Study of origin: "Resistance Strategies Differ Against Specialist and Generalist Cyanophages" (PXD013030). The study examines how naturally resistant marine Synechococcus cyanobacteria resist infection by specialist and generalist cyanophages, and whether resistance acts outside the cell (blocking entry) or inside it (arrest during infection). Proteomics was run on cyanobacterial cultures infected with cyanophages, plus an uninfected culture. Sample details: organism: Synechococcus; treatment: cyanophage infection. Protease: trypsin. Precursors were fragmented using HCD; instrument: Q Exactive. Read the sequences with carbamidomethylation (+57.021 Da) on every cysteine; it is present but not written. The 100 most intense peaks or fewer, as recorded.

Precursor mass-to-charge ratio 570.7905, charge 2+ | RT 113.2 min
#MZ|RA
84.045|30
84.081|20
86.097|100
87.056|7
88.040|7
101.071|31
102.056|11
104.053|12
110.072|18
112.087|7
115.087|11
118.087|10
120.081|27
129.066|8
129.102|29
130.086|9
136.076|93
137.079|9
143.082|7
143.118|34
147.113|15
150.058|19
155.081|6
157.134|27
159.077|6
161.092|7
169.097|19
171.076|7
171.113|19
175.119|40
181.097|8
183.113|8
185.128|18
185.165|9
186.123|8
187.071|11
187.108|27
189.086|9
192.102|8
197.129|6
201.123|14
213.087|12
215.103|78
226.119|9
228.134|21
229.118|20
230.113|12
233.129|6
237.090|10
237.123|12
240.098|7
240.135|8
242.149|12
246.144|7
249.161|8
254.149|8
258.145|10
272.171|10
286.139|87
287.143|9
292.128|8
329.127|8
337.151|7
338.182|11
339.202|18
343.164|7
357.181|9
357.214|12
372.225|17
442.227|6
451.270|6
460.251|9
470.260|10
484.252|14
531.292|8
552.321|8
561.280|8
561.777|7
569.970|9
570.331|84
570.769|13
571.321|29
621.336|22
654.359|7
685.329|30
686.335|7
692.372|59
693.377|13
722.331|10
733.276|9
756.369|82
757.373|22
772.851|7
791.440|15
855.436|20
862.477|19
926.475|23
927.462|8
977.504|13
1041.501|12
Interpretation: VDAVASM(+15.99)LYR (almost certain, 99%)
Formula: C49H81N13O16S | Calculated monoisotopic mass: 1139.5645 Da | Intensity explained: 47% | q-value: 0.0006 | Observed mass: 1139.566 Da | Residues whose order the peaks leave open: S6-M7
Marked peaks: y1 175.119, y2 338.182, y3 451.270, y5 685.329, y6 756.369, y7 855.436, y8 926.475, y9 1041.501, b2 215.103, b3 286.139, y5-CH4SO 621.336, y6-CH4SO 692.372, y7-CH4SO 791.440, y8-CH4SO 862.477, y9-CH4SO 977.504, a2 187.108, a3 258.145, internal-AVA 242.149, Imm-L/I 86.097, Imm-D 88.040, Imm-M 104.053, Imm-R-NH3 112.087, Imm-Y 136.076, Imm-Y isotope 137.079, b3 isotope 287.143, y5 isotope 686.335, y6-CH4SO isotope 693.377, y6 isotope 757.373